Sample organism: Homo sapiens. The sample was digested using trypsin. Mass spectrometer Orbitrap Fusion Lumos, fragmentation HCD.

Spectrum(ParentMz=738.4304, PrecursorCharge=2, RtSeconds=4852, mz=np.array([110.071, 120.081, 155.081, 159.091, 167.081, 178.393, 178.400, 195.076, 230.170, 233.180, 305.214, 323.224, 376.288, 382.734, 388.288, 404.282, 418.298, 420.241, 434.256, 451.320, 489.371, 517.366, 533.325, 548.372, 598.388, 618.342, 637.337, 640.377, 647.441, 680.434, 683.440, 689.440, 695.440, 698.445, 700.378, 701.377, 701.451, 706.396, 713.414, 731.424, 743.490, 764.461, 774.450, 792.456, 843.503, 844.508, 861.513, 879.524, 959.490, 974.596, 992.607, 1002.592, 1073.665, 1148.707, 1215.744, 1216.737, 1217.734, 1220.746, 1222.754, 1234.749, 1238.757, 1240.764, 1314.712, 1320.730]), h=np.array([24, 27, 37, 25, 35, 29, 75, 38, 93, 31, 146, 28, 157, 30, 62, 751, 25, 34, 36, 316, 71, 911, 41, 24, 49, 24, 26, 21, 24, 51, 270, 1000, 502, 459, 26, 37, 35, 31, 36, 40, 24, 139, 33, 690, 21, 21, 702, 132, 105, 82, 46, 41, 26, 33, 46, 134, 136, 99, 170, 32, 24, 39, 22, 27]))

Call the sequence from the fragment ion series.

Since the precursor at m/z 738.4304 has charge 2+, its neutral mass is 1474.846 Da.

y ladder (C-terminus first), start = water + proton (19.018):
y1 451.320: +432.302 = K(+304.21)
y2 598.388: +147.068 = F
y3 695.440: +97.052 = P
y? 959.490: +264.050 = a gap (residues unknown)
Mass difference, last y ion to MH+: 516.36 = a gap that may be L/I + V, after taking off the terminal +304.21 (this step gives no order)

From the N-terminus, the b series, with one proton (1.007) as its origin:
b1 404.282: +403.275 = V with the terminal +304.21
b2 517.366: +113.084 = L/I

Sequence with mass gaps: (tmtpro)-VL[264.050 Da]PFK(tmtpro). L is written for L/I.

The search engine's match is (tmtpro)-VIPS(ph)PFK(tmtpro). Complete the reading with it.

PS(ph) accounts for the 264.050 gap (calc. 264.051).
The whole peptide comes to 1474.845 Da, against 1474.846 measured.

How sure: near certain, 99%
Marked peaks:
| m/z | ion |
|---|---|
| 451.320 | y1 |
| 598.388 | y2 |
| 695.440 | y3 |
| 959.490 | y5 |
| 404.282 | b1 |
| 517.366 | b2 |
| 764.461 | y4-H3PO4 |
| 382.734 | y4-H3PO4 2+ |
| 861.513 | y5-H3PO4 |
| 974.596 | y6-H3PO4 |
| 683.440 | b4-H3PO4 |
| 376.288 | a1 |
| 489.371 | a2 |
| 689.440 | parent-H3PO4 2+ |
| 120.081 | Imm-F |
| 305.214 | whole tag |